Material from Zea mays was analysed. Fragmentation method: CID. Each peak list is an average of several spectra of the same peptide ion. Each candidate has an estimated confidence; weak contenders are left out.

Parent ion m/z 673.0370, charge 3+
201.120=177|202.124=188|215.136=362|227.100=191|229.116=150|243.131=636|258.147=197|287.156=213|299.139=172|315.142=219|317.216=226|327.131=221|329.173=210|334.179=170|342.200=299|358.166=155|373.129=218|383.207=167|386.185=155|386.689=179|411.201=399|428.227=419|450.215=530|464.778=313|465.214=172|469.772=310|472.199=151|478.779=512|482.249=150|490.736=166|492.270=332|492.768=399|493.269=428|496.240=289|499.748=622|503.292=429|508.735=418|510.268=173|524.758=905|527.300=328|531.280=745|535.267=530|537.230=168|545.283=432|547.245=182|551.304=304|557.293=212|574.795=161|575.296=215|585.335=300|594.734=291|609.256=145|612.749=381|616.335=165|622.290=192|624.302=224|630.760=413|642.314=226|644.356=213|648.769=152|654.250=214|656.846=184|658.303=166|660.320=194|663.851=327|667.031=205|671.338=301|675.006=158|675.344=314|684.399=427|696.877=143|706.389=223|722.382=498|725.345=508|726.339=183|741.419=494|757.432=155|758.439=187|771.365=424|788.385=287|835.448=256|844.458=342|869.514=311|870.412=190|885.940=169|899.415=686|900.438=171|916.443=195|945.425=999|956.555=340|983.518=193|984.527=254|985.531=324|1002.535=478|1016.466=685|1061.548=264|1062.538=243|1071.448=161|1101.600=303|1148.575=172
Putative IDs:
#1 RLVSEVGKSPEEVFEALK 0.90
Modifications: none
Elemental formula: C90H149N23O29
Calculated monoisotopic mass: 2016.0892 Da
Matched intensity: 18%
Bonds covered: 7 of 17
Residues the ladder does not order: R1-E5, E12-K18
Assigned peaks:
469.772  b9-H2O++
478.779  b9++
527.300  b10++
531.280  y9++
574.795  y10++
575.296  y10++ isotope
585.335  b5+
667.031  parent-H2O+++
684.399  b6+
696.877  b13-H2O++
741.419  b7+
835.448  y7+
869.514  b8+
956.555  b9+
1061.548  y9+
1062.538  y9+ isotope
1148.575  y10+